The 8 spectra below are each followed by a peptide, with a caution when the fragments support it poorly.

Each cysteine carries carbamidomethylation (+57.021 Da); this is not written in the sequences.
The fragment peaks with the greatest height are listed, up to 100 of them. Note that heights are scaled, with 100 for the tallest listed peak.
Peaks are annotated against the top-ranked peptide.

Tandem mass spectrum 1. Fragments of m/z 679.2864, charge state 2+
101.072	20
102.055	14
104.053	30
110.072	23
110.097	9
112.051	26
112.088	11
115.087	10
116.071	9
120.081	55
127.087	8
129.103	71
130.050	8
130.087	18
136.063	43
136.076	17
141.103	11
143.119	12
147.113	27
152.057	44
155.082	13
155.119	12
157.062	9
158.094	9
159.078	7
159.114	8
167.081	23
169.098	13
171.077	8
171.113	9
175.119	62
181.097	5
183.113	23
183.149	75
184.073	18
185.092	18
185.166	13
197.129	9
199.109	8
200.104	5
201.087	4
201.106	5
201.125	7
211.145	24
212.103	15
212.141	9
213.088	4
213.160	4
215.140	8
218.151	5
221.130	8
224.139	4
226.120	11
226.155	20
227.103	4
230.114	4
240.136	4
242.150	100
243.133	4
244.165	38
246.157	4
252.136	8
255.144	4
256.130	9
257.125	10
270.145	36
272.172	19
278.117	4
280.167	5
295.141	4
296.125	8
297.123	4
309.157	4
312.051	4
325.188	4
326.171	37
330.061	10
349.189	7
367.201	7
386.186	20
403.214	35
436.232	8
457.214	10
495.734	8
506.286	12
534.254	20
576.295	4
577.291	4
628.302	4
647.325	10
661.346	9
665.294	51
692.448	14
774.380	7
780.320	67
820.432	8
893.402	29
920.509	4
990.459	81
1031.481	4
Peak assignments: 175.119 (y1) | 403.214 (y3) | 534.254 (y4) | 665.294 (y5) | 780.320 (y6) | 893.402 (y7) | 990.459 (y8) | 495.734 (y8++) | 158.094 (y1-NH3) | 386.186 (y3-NH3) | 157.062 (b2-H3PO4) | 270.145 (b3-H3PO4) | 367.201 (b4-H3PO4) | 326.171 (internal PID) | 457.214 (internal PIDM) | 104.053 (Imm-M) | 112.088 (Imm-R-NH3)
Candidates, best first:
  SS[Phospho]LPIDMMPMR (likely, 65%)
  S[Phospho]SLPIDMMPMR (long shot, 30%)
Same sequence; the site is what is uncertain.
Protein match: Uncharacterized protein (NCU06691, Q1K745); Residues: 218-228; Precursor neutral mass: 1356.558 Da

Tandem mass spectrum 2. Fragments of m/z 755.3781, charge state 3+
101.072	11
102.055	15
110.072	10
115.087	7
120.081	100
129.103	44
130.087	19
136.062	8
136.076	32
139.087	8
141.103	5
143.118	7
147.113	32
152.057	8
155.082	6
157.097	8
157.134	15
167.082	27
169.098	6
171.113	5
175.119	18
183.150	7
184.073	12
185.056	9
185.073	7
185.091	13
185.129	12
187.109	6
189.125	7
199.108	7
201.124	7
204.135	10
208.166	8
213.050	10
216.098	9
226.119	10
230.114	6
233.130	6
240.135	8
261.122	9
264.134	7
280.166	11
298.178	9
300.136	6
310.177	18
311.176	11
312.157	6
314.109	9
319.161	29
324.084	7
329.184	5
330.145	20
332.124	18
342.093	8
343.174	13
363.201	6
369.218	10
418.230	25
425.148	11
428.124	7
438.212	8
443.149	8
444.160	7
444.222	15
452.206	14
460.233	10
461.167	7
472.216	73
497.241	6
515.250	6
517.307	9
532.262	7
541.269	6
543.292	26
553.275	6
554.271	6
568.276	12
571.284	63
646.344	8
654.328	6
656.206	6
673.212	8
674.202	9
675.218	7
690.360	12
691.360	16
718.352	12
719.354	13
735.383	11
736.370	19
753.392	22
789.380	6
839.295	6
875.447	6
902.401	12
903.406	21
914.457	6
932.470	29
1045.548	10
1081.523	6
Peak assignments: 147.113 (y1) | 319.161 (y3) | 418.230 (y4) | 646.344 (y6) | 875.447 (y8) | 932.470 (y9) | 1045.548 (y10) | 216.098 (b2) | 329.184 (b3) | 129.103 (y1-H2O) | 130.087 (y1-NH3) | 914.457 (y9-H2O) | 312.157 (b3-NH3) | 497.241 (b5-NH3) | 568.276 (b6-NH3) | 654.328 (b7-H3PO4) | 753.392 (b8-H3PO4) | 101.072 (a1) | 102.055 (Imm-E)
Candidates, best first:
  QSLANAS[Phospho]VPSLALGTQEVVGDK (likely, 80%)
  QSLANASVPS[Phospho]LALGTQEVVGDK (long shot, 15%)
Same sequence; the site is what is uncertain.
Protein match: Tuberous sclerosis 1 (NCU08331, V5IMF2); Residues: 542-563; Precursor neutral mass: 2263.112 Da

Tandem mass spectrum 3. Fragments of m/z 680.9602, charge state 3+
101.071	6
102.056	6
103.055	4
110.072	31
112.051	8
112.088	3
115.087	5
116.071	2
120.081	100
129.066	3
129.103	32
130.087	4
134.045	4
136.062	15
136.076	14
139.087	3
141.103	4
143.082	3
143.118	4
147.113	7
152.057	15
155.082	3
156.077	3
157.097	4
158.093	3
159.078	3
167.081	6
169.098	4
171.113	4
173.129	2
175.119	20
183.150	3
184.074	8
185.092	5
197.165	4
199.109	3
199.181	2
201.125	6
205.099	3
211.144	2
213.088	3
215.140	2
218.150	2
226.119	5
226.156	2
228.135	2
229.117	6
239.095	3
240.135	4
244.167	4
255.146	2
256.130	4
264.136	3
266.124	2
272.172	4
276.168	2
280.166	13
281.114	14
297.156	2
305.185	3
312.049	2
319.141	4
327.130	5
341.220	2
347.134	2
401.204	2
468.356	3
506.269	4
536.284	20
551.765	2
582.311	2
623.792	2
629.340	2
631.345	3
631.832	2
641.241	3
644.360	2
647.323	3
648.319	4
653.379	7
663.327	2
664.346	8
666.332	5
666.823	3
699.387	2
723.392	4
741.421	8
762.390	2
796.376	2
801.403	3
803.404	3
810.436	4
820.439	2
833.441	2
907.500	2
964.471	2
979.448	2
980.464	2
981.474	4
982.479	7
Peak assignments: 175.119 (y1) | 276.168 (y2) | 536.284 (y4) | 664.346 (y5) | 801.403 (y6) | 401.204 (y6++) | 964.471 (y7) | 666.332 (y11++) | 158.093 (y1-NH3) | 647.323 (y5-NH3) | 184.074 (b2-H3PO4) | 347.134 (b3-H3PO4) | 979.448 (b9-H3PO4) | 297.156 (internal PQA) | 101.071 (Imm-Q) | 110.072 (Imm-H) | 112.088 (Imm-R-NH3) | 136.076 (Imm-Y)
Candidates, best first:
  NS[Phospho]YQHPQAAYHQPYTR (near certain, 98%)
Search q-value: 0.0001; Protein match: LsmAD domain-containing protein (NCU05400, Q1K8R9); Residues: 583-598; Precursor neutral mass: 2039.859 Da

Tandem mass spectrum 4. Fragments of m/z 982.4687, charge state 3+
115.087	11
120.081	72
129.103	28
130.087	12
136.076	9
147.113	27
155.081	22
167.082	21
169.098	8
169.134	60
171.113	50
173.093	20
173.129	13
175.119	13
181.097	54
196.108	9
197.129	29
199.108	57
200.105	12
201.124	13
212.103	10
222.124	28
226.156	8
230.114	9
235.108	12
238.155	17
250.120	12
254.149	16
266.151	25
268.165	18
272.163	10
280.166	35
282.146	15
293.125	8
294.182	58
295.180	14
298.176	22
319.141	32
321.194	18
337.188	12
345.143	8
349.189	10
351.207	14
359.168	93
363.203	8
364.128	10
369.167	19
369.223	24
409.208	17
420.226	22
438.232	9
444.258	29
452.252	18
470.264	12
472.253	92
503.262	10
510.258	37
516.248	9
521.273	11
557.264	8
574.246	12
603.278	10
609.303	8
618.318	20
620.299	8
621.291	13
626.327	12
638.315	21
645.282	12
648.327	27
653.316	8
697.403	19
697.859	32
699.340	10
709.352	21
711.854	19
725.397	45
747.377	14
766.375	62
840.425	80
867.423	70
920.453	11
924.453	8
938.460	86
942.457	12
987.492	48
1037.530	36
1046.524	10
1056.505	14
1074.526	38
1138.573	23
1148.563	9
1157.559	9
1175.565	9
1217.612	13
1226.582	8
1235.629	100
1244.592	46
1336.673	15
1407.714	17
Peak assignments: 147.113 (y1) | 294.182 (y2) | 409.208 (y3) | 510.258 (y4) | 638.315 (y5) | 709.352 (y6) | 766.375 (y7) | 867.423 (y8) | 938.460 (y9) | 1037.530 (y10) | 1138.573 (y11) | 1235.629 (y12) | 618.318 (y12++) | 1336.673 (y13) | 1407.714 (y14) | 359.168 (b3) | 472.253 (b4) | 626.327 (b6) | 725.397 (b7) | 363.203 (b7++) | 840.425 (b8) | 987.492 (b9) | 1074.526 (b10) | 1175.565 (b11) | 129.103 (y1-H2O) | 130.087 (y1-NH3) | 620.299 (y5-H2O) | 621.291 (y5-NH3) | 920.453 (y9-H2O) | 1217.612 (y12-H2O) | 609.303 (b6-NH3) | 1056.505 (b10-H2O) | 1157.559 (b11-H2O) | 1244.592 (b12-H3PO4) | 444.258 (a4) | 697.403 (a7) | 1046.524 (a10) | 155.081 (internal PG) | 169.134 (internal PV-CO) | 171.113 (internal VA) | 173.093 (internal AT) | 173.129 (internal TV-CO) | 181.097 (internal TP-H2O) | 197.129 (internal PV) | 199.108 (internal TP) | 200.105 (internal AQ) | 201.124 (internal TV) | 212.103 (internal QT-H2O) | 230.114 (internal QT) | 235.108 (internal FS) | 254.149 (internal PGV) | 268.165 (internal IPG) | 272.163 (internal VAT) | 280.166 (internal PTV-H2O) | 298.176 (internal PTV) | 345.143 (internal QTD) | 364.128 (internal S[Phospho]PV) | 470.264 (internal PTVAT) | 516.248 (internal PGVDF) | 603.278 (internal PGVDFS) | 120.081 (Imm-F)
Candidates, best first:
  SDRIPGVDFSTS[Phospho]PVATPTVATGAQTDFK (very likely, 95%)
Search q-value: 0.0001; Protein match: AMP-activated protein kinase glycogen-binding domain-containing protein (NCU03870, V5IM39); Residues: 213-240; Precursor neutral mass: 2944.384 Da

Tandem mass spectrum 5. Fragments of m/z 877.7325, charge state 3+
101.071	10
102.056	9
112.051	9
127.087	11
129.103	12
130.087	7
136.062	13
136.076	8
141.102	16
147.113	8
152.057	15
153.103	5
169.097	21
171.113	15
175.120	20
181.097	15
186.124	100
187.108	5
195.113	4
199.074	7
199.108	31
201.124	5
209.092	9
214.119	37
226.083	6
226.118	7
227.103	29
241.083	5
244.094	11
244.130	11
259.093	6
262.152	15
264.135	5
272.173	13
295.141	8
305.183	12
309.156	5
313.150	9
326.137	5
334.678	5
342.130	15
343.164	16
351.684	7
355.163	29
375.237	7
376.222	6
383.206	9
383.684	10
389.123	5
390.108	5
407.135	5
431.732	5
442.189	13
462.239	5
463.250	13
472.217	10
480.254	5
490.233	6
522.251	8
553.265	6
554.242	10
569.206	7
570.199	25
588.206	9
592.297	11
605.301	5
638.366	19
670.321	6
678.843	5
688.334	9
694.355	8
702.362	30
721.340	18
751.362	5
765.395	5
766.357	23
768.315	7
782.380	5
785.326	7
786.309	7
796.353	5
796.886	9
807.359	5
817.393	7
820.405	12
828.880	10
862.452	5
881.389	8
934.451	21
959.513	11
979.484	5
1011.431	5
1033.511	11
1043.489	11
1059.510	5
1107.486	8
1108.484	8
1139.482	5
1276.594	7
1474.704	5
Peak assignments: 147.113 (y1) | 305.183 (y3) | 376.222 (y4) | 463.250 (y5) | 592.297 (y6) | 721.340 (y7) | 820.405 (y8) | 934.451 (y9) | 1033.511 (y10) | 1276.594 (y12) | 1474.704 (y14) | 226.118 (b2) | 407.135 (b3) | 129.103 (y1-H2O) | 130.087 (y1-NH3) | 201.124 (y2-NH3) | 209.092 (b2-NH3) | 309.156 (b3-H3PO4) | 389.123 (b3-H2O) | 390.108 (b3-NH3) | 588.206 (b5-NH3) | 785.326 (b7-H2O) | 786.309 (b7-NH3) | 1011.431 (b9-H2O) | 1059.510 (b10-H3PO4) | 1139.482 (b10-H2O) | 101.071 (a1) | 102.056 (Imm-E)
Candidates, best first:
  QPT[Phospho]PTPTPEQPTNEVNVEESASAK (very likely, 95%)
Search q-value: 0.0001; Protein match: tRNA pseudouridine(55) synthase (NCU04153, Q1K7K6); Residues: 458-481; Precursor neutral mass: 2630.176 Da

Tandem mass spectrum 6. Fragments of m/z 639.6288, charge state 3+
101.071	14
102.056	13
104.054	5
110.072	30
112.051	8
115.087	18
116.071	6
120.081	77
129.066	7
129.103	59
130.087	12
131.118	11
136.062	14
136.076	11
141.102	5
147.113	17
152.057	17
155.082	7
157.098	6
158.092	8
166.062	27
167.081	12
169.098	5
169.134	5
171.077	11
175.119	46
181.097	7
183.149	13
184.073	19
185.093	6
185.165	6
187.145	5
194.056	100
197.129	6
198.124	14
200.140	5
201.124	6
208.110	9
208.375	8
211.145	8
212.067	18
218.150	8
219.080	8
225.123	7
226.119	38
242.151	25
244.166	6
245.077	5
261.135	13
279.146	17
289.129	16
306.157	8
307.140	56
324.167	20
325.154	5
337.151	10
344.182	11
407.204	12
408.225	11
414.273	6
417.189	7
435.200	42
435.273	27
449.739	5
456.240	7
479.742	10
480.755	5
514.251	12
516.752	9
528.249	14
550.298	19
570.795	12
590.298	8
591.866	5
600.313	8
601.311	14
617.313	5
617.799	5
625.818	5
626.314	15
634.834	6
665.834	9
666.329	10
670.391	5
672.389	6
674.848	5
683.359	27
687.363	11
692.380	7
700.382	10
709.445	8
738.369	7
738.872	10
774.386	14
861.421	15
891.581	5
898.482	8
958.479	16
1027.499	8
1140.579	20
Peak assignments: 175.119 (y1) | 1027.499 (y9) | 514.251 (y9++) | 1140.579 (y10) | 570.795 (y10++) | 683.359 (y12++) | 158.092 (y1-NH3) | 407.204 (y3-H2O) | 674.848 (y12-NH3++) | 738.872 (y13-H2O++) | 325.154 (b4-H3PO4) | 102.056 (Imm-E) | 104.054 (Imm-M) | 136.076 (Imm-Y)
Candidates, best first:
  TGS[Phospho]PEKPLSDMGLVSYR (very likely, 85%)
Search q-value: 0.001; Protein match: Histone acetyltransferase (hat-6, Q7S627); Residues: 751-767; Precursor neutral mass: 1915.865 Da

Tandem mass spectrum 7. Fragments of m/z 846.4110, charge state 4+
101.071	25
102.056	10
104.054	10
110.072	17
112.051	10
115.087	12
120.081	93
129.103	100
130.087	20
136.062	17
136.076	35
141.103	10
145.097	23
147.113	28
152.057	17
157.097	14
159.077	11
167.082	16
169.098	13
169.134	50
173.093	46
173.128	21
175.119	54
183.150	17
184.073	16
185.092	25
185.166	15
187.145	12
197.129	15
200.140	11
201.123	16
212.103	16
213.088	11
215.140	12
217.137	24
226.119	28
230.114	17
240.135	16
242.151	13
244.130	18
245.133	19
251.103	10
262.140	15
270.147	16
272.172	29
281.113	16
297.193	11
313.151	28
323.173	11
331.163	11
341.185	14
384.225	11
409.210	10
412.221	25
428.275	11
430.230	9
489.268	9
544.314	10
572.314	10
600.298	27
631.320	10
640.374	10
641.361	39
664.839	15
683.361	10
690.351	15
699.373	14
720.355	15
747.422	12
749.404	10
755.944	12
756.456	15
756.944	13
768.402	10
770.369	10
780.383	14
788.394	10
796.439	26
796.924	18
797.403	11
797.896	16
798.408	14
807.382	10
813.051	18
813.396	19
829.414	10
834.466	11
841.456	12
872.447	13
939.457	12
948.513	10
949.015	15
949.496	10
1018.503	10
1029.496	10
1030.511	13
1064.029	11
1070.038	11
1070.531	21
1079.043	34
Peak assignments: 175.119 (y1) | 428.275 (y3) | 939.457 (y8) | 173.093 (b2) | 244.130 (b3) | 331.163 (b4) | 430.230 (b5) | 788.394 (b9) | 641.361 (y6-H3PO4) | 841.456 (y8-H3PO4) | 664.839 (y12-H3PO4++) | 872.447 (y16-H3PO4++) | 1030.511 (y19-H3PO4++) | 1079.043 (y20-H3PO4++) | 226.119 (b3-H2O) | 313.151 (b4-H2O) | 412.221 (b5-H2O) | 770.369 (b9-H2O) | 145.097 (a2) | 212.103 (internal AAS-H2O) | 230.114 (internal AAS) | 600.298 (internal PSSSLQ) | 101.071 (Imm-Q) | 120.081 (Imm-F)
Candidates, best first:
  TAASVPSSSLQVPSTQSSIQPQFDSLGSS[Phospho]PRR (likely, 65%)
  TAASVPSSSLQVPSTQSSIQPQFDSLGS[Phospho]SPRR (long shot, 20%)
Same sequence; the site is what is uncertain.
Protein match: Sulfate transporter (NCU02632, Q7SDH8); Residues: 912-943; Precursor neutral mass: 3381.615 Da

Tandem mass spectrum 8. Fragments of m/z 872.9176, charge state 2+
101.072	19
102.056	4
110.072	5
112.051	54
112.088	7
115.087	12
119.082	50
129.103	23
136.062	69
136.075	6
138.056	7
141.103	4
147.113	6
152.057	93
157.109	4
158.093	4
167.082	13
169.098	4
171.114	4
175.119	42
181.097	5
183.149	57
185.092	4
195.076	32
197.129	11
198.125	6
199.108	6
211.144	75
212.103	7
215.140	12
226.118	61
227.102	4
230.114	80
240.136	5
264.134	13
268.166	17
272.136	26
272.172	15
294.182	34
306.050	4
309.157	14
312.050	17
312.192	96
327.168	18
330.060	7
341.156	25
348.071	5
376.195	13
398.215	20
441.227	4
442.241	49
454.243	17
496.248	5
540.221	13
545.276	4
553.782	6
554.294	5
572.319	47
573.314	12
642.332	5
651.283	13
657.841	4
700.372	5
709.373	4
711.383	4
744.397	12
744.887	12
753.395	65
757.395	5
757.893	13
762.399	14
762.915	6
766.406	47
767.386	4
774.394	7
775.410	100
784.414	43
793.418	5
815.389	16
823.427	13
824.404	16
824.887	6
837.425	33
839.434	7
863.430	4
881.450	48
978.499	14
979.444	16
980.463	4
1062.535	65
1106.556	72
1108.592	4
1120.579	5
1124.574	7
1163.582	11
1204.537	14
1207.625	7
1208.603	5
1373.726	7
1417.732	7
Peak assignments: 175.119 (y1) | 540.221 (y4) | 979.444 (y9) | 1204.537 (y11) | 230.114 (b2) | 327.168 (b3) | 766.406 (b7) | 157.109 (y1-H2O) | 158.093 (y1-NH3) | 442.241 (y4-H3PO4) | 642.332 (y6-H3PO4) | 881.450 (y9-H3PO4) | 441.227 (y9-H3PO4++) | 1106.556 (y11-H3PO4) | 553.782 (y11-H3PO4++) | 1207.625 (y12-H3PO4) | 1417.732 (y14-H3PO4) | 709.373 (y14-H3PO4++) | 212.103 (b2-H2O) | 309.157 (b3-H2O) | 240.136 (internal PAA) | 294.182 (internal PLT-H2O) | 312.192 (internal PLT) | 101.072 (Imm-Q) | 102.056 (Imm-E) | 112.088 (Imm-R-NH3)
Candidates, best first:
  TQPLTPQPAAAEPTS[Phospho]R (likely, 65%)
  TQPLTPQPAAAEPT[Phospho]SR (long shot, 35%)
Same sequence; the site is what is uncertain.
Protein match: CAP-Gly domain-containing protein (NCU07400, Q7S1L4); Residues: 790-805; Precursor neutral mass: 1743.821 Da

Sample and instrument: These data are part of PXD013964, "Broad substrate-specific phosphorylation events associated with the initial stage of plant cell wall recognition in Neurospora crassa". Organism: Neurospora crassa. Enzyme used for proteolysis: trypsin. Instrument used: Q Exactive.